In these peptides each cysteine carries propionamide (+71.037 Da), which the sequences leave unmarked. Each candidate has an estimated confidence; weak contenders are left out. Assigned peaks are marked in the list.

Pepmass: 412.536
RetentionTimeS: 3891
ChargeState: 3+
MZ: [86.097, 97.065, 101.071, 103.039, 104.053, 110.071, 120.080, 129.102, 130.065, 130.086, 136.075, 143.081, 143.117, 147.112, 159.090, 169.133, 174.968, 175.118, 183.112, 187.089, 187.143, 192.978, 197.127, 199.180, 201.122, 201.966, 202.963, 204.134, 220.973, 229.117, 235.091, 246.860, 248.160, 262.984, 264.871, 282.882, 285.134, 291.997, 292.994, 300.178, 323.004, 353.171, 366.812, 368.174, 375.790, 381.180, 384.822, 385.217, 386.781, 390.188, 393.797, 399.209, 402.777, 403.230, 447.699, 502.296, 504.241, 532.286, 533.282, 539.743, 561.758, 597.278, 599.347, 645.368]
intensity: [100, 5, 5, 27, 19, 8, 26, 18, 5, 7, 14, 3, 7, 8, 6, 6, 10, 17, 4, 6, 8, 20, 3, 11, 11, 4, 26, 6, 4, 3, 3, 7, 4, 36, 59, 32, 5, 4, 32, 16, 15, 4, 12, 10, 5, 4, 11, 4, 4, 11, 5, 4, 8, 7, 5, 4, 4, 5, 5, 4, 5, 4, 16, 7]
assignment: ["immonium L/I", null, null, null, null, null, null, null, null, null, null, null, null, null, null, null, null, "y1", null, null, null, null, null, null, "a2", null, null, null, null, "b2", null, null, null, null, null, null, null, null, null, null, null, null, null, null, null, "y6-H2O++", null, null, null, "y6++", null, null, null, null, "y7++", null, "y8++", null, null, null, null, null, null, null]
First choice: EVLDSETLCR
Certainty: good, 90%
Molecular formula: C50H86N14O20S; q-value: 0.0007; Protein's organism: Homo sapiens; Measured neutral mass: 1234.586 Da

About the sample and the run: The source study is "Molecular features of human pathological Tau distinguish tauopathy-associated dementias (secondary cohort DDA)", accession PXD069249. Sample source (organism): Homo sapiens. Brain homogenised, sarkosyl-insoluble fraction isolated, FASP digestion with trypsin, C18 desalting; nanoLC (120 min gradient, C18) on Q Exactive, label-free DDA with HCD. Experimental condition: material: brain tissue, Brodmann area 39; extract: sarkosyl-insoluble fraction; clinical group: corticobasal degeneration. Protein digestion was performed with trypsin. Fragmentation was carried out by HCD, with Q Exactive HF as the instrument.